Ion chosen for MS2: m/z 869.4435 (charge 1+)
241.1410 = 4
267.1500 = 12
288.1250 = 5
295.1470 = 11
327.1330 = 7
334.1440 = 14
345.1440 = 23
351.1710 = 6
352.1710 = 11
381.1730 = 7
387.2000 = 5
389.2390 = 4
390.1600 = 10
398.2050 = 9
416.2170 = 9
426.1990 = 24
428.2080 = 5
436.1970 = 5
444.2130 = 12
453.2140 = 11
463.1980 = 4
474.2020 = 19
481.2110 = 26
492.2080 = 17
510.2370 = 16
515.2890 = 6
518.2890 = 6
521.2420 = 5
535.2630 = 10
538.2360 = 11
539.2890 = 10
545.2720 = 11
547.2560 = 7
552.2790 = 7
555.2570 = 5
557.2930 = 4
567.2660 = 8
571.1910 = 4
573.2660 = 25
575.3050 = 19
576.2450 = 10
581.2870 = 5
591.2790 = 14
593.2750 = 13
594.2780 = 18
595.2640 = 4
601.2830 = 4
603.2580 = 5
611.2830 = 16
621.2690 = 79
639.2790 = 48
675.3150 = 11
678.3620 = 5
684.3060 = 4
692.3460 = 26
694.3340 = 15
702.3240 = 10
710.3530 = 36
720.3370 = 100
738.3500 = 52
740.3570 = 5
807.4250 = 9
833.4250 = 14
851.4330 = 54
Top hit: FFGEGTVL
Assignment confidence: 99%
Other contenders: none
PTMs: none
Chemical formula: C42H60N8O12
Theoretical neutral mass: 868.4331 Da
Mass error: +3.6 ppm
Bond coverage: 6 of 7
Protein match: Cytosolic purine 5'-nucleotidase (NT5C2, P49902)
Residues: 295-302
Organism: Homo sapiens
Precursor neutral mass: 868.436 Da
Fragment annotation: 720.34: b7-H2O, 621.27: b6-H2O, 851.43: prec-H2O, 738.35: b7, 639.28: b6, 710.35: a7, 481.21: b4, 345.14: int GEGT, 575.31: y6, 510.24: a5, 611.28: a6, 334.14: int FGE, 267.15: a2, 295.15: b2, 538.24: b5, 352.17: b3, 453.21: a4, 518.29: y5, 288.13: int EGT, 463.20: b4-H2O, 389.24: y4, 557.29: y6-H2O

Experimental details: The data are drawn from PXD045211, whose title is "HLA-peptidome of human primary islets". The biological material was derived from Homo sapiens. Conditions of this sample: material: pancreatic islets; clinical group: non-diabetic donor; treatment: none (untreated); extract: HLA class I-bound peptides (W6/32 immunoprecipitation). These peptides were analyzed without prior protease digestion. Mass spectrometer used: timsTOF SCP.